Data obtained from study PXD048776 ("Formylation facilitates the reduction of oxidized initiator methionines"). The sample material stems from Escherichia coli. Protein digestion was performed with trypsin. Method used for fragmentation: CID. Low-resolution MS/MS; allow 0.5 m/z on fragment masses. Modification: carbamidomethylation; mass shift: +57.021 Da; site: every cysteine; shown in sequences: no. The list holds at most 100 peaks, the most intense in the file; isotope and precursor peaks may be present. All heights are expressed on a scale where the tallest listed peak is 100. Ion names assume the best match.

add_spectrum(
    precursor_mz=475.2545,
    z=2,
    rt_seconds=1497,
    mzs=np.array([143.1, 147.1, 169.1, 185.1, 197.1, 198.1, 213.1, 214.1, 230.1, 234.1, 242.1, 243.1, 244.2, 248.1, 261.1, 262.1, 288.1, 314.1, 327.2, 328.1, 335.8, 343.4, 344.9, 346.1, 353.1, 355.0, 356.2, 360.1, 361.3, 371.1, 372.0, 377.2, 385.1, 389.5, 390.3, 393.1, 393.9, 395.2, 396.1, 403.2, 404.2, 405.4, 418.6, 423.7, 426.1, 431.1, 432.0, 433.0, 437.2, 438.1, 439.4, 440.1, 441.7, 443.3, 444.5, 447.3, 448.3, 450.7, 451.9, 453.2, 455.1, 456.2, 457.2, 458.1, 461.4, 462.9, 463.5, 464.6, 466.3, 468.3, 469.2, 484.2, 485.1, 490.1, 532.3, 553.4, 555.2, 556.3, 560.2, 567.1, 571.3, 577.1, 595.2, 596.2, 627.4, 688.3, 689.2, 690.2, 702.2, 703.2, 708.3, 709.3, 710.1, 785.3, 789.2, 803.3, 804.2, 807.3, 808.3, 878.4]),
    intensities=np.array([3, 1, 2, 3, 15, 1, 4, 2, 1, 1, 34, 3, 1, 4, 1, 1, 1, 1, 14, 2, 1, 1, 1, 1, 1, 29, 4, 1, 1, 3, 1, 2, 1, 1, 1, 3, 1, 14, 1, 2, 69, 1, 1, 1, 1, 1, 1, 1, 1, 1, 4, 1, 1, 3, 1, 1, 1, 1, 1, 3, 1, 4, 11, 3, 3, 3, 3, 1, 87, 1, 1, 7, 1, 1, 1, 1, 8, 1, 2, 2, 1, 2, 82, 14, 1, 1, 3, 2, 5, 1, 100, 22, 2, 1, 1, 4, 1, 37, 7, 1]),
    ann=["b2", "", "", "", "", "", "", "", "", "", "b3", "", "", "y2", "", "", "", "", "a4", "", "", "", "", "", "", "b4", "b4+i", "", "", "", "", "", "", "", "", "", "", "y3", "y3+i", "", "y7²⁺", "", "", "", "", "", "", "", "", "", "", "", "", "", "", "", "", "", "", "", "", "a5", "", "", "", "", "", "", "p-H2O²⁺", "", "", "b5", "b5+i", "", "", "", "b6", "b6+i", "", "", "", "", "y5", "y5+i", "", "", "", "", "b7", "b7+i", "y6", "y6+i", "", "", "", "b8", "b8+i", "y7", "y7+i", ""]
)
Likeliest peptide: AAVIEAM(ox)TK (confidence 99%)
PTMs: oxidation on M7
Formula: C40H72N10O14S
Mass error: -0.6 ppm
Explained intensity: 81%
Protein: Pyrroline-5-carboxylate reductase (proC, P0A9L8)
Organism: Escherichia coli
Residues the ladder does not order: none